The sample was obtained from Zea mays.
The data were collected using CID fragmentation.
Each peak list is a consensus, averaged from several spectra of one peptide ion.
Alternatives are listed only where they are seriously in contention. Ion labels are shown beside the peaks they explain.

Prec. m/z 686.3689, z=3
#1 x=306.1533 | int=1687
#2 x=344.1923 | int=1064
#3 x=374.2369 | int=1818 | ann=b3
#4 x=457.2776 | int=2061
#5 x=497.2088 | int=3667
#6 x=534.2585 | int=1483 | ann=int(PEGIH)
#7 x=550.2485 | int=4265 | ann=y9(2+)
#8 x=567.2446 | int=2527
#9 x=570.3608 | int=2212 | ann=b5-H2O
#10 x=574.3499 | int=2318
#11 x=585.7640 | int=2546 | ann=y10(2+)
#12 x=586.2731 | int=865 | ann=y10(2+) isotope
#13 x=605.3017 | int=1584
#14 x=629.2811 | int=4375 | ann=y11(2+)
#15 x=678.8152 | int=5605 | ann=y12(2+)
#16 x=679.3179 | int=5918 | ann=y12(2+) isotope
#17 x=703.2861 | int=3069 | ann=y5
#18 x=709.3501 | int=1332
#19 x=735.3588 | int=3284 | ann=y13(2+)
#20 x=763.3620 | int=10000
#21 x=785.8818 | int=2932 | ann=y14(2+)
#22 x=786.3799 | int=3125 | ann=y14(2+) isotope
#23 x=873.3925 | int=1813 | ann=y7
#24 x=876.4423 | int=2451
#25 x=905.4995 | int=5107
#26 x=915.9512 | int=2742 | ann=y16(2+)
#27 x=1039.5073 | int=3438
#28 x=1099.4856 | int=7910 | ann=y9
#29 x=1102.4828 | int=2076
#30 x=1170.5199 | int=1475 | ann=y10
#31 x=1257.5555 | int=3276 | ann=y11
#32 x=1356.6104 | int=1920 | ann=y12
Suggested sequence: IIFLTLVSAPEGIHC(cam)VC(cam)K, probability 0.99
Monoisotopic mass: 2056.0849 Da; Matched intensity: 61%; Cleavages seen: 10 of 17